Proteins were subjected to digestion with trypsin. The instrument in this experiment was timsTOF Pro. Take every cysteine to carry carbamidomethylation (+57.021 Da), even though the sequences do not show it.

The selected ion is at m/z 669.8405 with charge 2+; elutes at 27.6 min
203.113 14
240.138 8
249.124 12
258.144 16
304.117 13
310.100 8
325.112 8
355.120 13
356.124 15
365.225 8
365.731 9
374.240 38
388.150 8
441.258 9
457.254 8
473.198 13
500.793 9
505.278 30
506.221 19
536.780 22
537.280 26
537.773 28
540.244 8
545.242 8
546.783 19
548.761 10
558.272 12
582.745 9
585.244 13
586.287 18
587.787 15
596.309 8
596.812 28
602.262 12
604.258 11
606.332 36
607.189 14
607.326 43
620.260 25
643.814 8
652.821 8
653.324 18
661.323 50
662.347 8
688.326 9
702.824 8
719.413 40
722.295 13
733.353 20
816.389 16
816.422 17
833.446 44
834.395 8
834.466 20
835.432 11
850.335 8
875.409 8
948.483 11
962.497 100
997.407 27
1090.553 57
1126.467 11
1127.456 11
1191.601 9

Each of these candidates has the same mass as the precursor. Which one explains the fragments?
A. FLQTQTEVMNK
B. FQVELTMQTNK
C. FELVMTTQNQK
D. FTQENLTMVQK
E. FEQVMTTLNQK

FTQENLTMVQK, listed as D.

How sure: 99%
Marked peaks: y3 = 374.240 | y4 = 505.278 | y5 = 606.332 | y6 = 719.413 | y7 = 833.446 | y8 = 962.497 | y9 = 1090.553 | y10 = 1191.601 | y10++ = 596.309 | b2 = 249.124 | b4 = 506.221 | b5 = 620.260 | b6 = 733.353 | b7 = 834.395 | y2-NH3 = 258.144 | y7-NH3 = 816.422 | y9-H2O++ = 536.780 | y10-NH3++ = 587.787 | b5-H2O = 602.262 | b7-H2O = 816.389 | precursor-NH3++ = 661.323 | internal-TQEN = 473.198 | y9-H2O++ M+1 = 537.280